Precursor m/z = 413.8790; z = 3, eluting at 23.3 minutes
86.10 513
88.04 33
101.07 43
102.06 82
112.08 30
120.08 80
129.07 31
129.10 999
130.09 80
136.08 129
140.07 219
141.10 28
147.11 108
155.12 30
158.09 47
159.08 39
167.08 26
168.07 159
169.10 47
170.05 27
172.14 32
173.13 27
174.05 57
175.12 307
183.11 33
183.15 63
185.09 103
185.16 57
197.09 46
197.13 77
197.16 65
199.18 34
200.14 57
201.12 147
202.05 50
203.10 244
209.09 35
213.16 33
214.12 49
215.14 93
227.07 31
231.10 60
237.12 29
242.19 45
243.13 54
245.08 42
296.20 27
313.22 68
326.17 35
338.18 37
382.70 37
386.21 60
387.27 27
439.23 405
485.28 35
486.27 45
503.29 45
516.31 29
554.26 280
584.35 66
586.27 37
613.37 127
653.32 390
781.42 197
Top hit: TEDLKVDTYR, 0.99
PTMs: none
Precursor error: +0.7 ppm
Intensity explained: 44%
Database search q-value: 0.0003
Protein match: Peptide chain release factor 2 (prfB, A0A0B6AXV6)
Position in protein: 196-205
Protein's organism: Priestia megaterium
Residues whose order the peaks leave open: T1-E2, D3-L4
Explained peaks:
86.10	imm(L/I)
88.04	imm(D)
102.06	imm(E)
136.08	imm(Y)
158.09	y1-17
175.12	y1
203.10	a2
227.07	int(ED-18)
231.10	b2
242.19	int(LK)
245.08	int(ED)
338.18	y2
382.70	y6-17(2+)
439.23	y3
554.26	y4
653.32	y5
781.42	y6

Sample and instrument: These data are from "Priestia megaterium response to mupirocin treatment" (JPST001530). Sample: Priestia megaterium NBRC 15308 = ATCC 14581. Sample conditions: strain: NBRC 15308 (ATCC 14581). Peptides were produced with trypsin as the protease. Note that the instrument was Q Exactive.